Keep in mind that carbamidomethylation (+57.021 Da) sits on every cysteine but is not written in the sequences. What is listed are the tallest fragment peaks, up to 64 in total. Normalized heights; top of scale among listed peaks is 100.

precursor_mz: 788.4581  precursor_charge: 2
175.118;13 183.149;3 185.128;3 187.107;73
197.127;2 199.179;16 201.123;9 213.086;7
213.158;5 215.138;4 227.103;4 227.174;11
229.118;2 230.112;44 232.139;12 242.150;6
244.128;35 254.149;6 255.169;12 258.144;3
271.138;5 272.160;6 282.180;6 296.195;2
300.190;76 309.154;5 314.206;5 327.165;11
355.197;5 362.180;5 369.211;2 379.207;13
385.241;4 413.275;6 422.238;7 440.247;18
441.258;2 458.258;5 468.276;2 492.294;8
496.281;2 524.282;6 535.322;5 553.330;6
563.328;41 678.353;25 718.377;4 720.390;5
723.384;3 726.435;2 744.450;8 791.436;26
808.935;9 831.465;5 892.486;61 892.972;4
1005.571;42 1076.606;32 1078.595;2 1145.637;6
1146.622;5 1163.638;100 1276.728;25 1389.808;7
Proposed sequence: SVLISALTLDALFGR [very strong, 99%]
Modifications: none | Chemical formula: C72H122N18O21 | Error: -1.0 ppm | Intensity explained: 74% | Cleavages seen: 13 of 14 | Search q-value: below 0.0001 | Organism: Phaeodactylum tricornutum | Neutral mass: 1574.902 Da | Order not shown by the fragments: S1-V2
Annotation: y1 175.118, int AL 185.128, b2 187.107, int LT-18 197.127, int LI-28 199.179, int IS 201.123, int VL 213.158, int LT 215.138, int LI 227.174, int LD 229.118, y2 232.139, int ISA-18 254.149, int ISA 272.160, b3-18 282.180, int LIS-18 296.195, b3 300.190, int LIS 314.206, y3-17 362.180, y3 379.207, int LISA 385.241, b4 413.275, y4 492.294, b6-18 553.330, y5 563.328, y6 678.353, y7 791.436, y8 892.486, y9 1005.571, y10 1076.606, y11-18 1145.637, y11 1163.638, y12 1276.728, y13 1389.808

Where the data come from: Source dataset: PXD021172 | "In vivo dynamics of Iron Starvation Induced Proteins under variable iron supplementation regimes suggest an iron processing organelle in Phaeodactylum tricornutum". Sample from Phaeodactylum tricornutum. Recorded for this sample: material: cells. Digest: trypsin. Spectra from Q Exactive Plus.